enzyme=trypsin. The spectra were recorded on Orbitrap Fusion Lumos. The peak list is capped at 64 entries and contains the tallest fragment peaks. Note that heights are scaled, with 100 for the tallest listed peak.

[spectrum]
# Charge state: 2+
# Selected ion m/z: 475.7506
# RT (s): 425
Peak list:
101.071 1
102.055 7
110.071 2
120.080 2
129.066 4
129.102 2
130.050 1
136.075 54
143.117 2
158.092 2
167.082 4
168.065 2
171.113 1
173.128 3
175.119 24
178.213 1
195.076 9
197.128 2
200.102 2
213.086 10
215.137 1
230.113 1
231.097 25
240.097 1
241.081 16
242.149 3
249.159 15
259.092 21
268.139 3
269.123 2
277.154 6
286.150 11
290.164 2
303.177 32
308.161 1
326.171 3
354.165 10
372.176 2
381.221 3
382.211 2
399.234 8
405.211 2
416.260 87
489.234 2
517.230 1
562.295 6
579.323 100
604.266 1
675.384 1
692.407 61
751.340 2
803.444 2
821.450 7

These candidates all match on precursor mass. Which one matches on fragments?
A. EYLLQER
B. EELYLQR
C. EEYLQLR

B = EELYLQR. Matches (b and y ions) = 2 for A, 9 for B and 5 for C.

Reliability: 0.99
Peak annotations: 101.07 [Q immonium], 102.06 [a1], 136.08 [Y immonium], 158.09 [y1-NH3], 175.12 [y1], 231.10 [a2], 241.08 [b2-H2O], 242.15 [LQ internal], 249.16 [LY-CO internal], 259.09 [b2], 277.15 [LY internal], 286.15 [y2-NH3], 290.16 [y4 2+], 303.18 [y2], 354.17 [b3-H2O], 372.18 [b3], 399.23 [y3-NH3], 405.21 [YLQ internal], 416.26 [y3], 517.23 [b4-H2O], 562.30 [y4-NH3], 579.32 [y4], 675.38 [y5-NH3], 692.41 [y5], 803.44 [y6-H2O], 821.45 [y6]